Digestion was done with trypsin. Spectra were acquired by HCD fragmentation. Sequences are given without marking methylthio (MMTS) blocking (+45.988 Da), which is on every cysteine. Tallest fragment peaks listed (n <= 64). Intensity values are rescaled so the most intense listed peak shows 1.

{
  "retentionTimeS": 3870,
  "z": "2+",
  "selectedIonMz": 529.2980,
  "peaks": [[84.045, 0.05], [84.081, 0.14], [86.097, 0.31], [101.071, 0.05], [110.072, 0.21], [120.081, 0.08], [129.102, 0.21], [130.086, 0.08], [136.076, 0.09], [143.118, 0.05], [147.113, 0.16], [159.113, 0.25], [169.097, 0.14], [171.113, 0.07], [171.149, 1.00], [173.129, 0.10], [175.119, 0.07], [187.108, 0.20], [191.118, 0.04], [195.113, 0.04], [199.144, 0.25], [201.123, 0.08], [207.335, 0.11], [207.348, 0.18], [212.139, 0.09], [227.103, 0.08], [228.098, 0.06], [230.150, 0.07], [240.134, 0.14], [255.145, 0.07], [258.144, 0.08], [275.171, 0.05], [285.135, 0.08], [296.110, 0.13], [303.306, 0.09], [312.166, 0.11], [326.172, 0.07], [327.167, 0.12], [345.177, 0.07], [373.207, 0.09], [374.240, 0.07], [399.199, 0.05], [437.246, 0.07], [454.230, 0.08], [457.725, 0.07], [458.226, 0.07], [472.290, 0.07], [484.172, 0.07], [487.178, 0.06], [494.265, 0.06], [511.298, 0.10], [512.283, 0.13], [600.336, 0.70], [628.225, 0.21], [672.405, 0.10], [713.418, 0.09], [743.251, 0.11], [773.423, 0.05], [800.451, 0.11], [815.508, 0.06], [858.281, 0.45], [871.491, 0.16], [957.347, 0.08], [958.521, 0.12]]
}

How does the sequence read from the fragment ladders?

The neutral mass is 1056.581 Da for the 2+ precursor at m/z 529.2980.

y series, reading in from the C-terminus, initial value water plus a proton (19.018):
y1 147.113: +128.095 = K
y2 275.171: +128.058 = Q
y3 374.240: +99.069 = V
y5 600.336: +226.096 = a gap that could be E + P
y6 713.418: +113.082 = L/I
y7 800.451: +87.033 = S
y8 871.491: +71.040 = A
y9 958.521: +87.030 = S
What remains between the final y ion and the whole peptide (MH+)? 99.07 = V

The b ions, taken from the N-terminus, build up from a proton (1.007):
b2 187.108: +186.101 = a gap that could be S + V
b3 258.144: +71.036 = A
b4 345.177: +87.033 = S

Partial sequence: VSASL<226.096>VQK. L is written for L/I.

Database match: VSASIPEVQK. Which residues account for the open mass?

PE accounts for the 226.096 gap (calc. 226.095).
Whole peptide: calculated 1056.582 Da, measured 1056.581.

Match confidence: high
Ions assigned:
600.336 y5
86.097 Imm-L/I
159.113 a2
129.102 y1-H2O
187.108 b2
871.491 y8
147.113 y1
240.134 b3-H2O
169.097 b2-H2O
84.081 Imm-K-NH3
327.167 b4-H2O
958.521 y9
800.451 y7
713.418 y6
258.144 b3
130.086 y1-NH3
454.230 int(PEVQ)
326.172 int(PEV)
374.240 y3
230.150 a3
345.177 b4
275.171 y2
84.045 Imm-E-H2O
101.071 Imm-Q